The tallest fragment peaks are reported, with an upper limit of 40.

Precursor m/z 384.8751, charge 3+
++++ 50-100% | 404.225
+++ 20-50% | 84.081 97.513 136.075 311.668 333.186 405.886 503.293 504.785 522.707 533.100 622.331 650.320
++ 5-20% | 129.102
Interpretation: GSYRSVVAGTR
Probability correct: 90%
Other candidates: none found
Modifications: none
Elemental formula: C48H81N17O16
Precursor mass error: -1.1 ppm
Explained intensity: 57%
Bonds covered: 4 of 10
Observed mass: 1151.603 Da
Order taken from the database: G1-S2, Y3-V6, G9-R11
Assigned peaks:
404.225,y4
503.293,y5
333.186,y3
622.331,a6
650.320,b6
136.075,imm Y
504.785,y9^2+

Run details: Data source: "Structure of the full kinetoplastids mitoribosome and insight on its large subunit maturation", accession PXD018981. Species listed for the study: Leishmania tarentolae and Trypanosoma cruzi cruzi. The proteins had been digested by trypsin. Analysis was carried out on Q Exactive.